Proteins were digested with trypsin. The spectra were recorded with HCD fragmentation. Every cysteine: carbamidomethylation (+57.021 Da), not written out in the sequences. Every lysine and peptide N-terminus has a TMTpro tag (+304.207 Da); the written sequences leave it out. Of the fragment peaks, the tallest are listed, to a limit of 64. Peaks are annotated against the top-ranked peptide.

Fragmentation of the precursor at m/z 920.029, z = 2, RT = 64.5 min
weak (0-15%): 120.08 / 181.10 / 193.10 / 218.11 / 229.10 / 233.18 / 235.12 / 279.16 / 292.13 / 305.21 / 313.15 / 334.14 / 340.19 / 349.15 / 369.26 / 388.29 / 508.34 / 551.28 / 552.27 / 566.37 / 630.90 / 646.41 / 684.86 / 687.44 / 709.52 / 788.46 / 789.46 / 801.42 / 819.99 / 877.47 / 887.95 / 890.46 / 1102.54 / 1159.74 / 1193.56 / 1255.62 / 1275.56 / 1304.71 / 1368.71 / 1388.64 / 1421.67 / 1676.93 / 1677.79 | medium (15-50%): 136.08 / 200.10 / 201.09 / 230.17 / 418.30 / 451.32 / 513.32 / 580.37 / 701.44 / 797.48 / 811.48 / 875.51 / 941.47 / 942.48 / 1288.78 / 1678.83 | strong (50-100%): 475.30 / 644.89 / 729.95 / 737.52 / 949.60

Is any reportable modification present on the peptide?
None.

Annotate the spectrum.
136.08: immonium Y | 200.10: y(2)-H2O | 201.09: y(2)-NH3 | 218.11: y(2) | 292.13: internal-YQ | 305.21: intact tag | 340.19: internal-PLE | 349.15: internal-GYQ | 551.28: y(5) | 552.27: internal-PDPLE | 580.37: b(5)++ | 644.89: b(6)++ | 701.44: b(7)++ | 709.52: a(1) | 729.95: b(8)++ | 737.52: b(1) | 811.48: b(9)++ | 875.51: b(10)++ | 890.46: y(8) | 949.60: b(3) | 1102.54: y(10) | 1159.74: b(5) | 1288.78: b(6)

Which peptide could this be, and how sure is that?
KPDPLEIGYQA
Certainty: 99%

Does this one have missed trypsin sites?
There are none.

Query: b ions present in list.
b1, b3, b5, b6, b7, b8, b9 and b10.